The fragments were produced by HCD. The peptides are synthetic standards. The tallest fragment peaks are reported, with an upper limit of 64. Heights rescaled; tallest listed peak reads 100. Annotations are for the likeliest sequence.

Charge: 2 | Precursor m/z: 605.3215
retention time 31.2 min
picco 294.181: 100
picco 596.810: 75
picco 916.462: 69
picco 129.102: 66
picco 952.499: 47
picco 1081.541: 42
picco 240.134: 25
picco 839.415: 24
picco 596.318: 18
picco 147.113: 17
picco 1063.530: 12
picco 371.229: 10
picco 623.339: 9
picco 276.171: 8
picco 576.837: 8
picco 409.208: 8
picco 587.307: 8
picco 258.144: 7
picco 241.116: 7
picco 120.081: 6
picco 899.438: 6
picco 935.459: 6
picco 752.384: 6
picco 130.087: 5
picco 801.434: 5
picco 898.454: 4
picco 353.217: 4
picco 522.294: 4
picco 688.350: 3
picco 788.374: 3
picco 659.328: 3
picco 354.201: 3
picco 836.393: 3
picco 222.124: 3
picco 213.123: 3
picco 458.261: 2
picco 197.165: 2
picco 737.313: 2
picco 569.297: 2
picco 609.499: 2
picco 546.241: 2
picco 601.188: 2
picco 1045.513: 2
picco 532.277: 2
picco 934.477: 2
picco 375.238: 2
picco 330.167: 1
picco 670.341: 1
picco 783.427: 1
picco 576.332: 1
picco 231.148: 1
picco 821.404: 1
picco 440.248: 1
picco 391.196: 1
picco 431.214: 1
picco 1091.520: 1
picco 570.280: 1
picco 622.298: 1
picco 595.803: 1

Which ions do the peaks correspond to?
147.113	y(1) +K
294.181	y(2) +F
409.208	y(3) +D
522.294	y(4) +L
623.339	y(5) +T
752.384	y(6) +E
839.415	y(7) +S
952.499	y(8) +L
1081.541	y(9) +E
258.144	b(2) +KE
371.229	b(3) +L
458.261	b(4) +S
587.307	b(5) +E
688.350	b(6) +T
801.434	b(7) +L
916.462	b(8) +D
1063.530	b(9) +F
129.102	y(1)-H2O
130.087	y(1)-NH3
391.196	y(3)-H2O
821.404	y(7)-H2O
240.134	b(2)-H2O
241.116	b(2)-NH3
353.217	b(3)-H2O
354.201	b(3)-NH3
440.248	b(4)-H2O
569.297	b(5)-H2O
570.280	b(5)-NH3
670.341	b(6)-H2O
783.427	b(7)-H2O
898.454	b(8)-H2O
899.438	b(8)-NH3
1045.513	b(9)-H2O
596.318	precursor-H2O^2
596.810	precursor-NH3^2
330.167	internal-ELS
431.214	internal-LSET
120.081	imm. F

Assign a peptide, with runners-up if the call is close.
KELSETLDFK, 99%
Likely co-fragmented peptide: FKVVDEFGNR (2+), giving b(2) 276.171, b(3) 375.238, y(5) 622.298, y(7) 836.393, y(8) 935.459